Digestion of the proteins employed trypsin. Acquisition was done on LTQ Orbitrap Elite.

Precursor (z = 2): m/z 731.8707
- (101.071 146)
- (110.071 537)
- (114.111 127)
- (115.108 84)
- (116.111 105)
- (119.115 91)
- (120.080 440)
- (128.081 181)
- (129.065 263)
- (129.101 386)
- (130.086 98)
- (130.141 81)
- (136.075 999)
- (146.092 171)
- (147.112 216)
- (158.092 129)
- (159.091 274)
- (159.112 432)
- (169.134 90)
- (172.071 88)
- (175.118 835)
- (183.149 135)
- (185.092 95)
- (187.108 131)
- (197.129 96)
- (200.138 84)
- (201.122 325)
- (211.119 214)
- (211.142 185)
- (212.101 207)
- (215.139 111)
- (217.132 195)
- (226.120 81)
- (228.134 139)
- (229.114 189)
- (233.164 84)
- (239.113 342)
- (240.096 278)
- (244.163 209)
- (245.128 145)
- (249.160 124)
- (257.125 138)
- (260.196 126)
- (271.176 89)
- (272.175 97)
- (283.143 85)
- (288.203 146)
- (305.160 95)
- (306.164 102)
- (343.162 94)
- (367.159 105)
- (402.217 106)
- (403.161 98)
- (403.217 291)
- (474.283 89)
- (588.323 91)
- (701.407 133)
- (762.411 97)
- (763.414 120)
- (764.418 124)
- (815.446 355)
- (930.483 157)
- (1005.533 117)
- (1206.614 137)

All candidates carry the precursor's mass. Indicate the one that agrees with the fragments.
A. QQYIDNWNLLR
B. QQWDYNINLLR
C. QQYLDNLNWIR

Option C. How many b and y ions match? 7 for A, 4 for B and 9 for C.

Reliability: 99%
Peak identities:
ion	m/z
y1	175.118
y2	288.203
y3	474.283
y4	588.323
y5	701.407
y6	815.446
y7	930.483
y9	1206.614
b2	257.125
y1-NH3	158.092
y2-NH3	271.176
b2-H2O	239.113
b2-NH3	240.096
b3-NH3	403.161
a1	101.071
LDN internal	343.162
imm. Y	136.075
imm. W	159.091